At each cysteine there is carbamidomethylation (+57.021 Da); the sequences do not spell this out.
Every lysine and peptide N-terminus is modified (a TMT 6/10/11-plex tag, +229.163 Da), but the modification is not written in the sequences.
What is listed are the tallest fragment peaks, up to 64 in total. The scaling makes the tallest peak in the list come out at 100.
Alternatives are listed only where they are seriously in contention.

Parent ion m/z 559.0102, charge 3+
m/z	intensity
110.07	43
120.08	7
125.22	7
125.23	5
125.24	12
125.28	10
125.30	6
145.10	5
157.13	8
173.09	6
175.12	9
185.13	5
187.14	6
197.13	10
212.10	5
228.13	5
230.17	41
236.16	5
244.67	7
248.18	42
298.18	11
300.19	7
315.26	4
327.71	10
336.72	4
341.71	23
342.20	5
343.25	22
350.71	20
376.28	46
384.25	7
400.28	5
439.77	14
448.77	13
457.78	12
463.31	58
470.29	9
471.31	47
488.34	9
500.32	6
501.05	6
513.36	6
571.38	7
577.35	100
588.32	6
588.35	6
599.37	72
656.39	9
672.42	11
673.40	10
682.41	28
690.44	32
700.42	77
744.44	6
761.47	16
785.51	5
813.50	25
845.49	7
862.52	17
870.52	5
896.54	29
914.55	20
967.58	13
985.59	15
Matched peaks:
- y1 +K, 376.28
- y2 +S, 463.31
- y3 +N, 577.35
- y4 +L, 690.44
- y5 +A, 761.47
- y6 +T, 862.52
- b1 +L, 343.25
- b2 +Q, 471.31
- b3 +Q, 599.37
- b4 +T, 700.42
- b5 +L, 813.50
- b6 +T, 914.55
- b7 +A, 985.59
- y4-H2O, 672.42
- y4-NH3, 673.40
- y4-H2O++, 336.72
- y5-NH3, 744.44
- y6-NH3, 845.49
- b4-H2O, 682.41
- b6-H2O, 896.54
- b7-H2O, 967.58
- a1, 315.26
- a3, 571.38
- a5, 785.51
- int(TA-CO), 145.10
- int(AL-CO), 157.13
- int(TA), 173.09
- int(AL), 185.13
- int(LN), 228.13
- whole tag, 230.17
Leading candidate: LQQTLTALNSK
Confidence in the match: 0.99
Mods: only the fixed ones
Molecular formula: C68[13C]8H133N17[15N]2O22
Intensity explained: 67%
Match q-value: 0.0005
Protein: IQ motif containing GTPase activating protein 2 (IQGAP2, A0A8C5AXI6)
Protein positions: 1511-1521
Protein's organism: Gadus morhua
Order not fixed by the main ion series: none

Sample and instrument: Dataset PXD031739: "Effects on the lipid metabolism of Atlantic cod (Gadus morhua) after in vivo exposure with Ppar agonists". Sample from Gadus morhua. Recorded for this sample: material: liver. Protease for the digest: trypsin. The peptide ions were fragmented by HCD; the mass spectrometer was Q Exactive.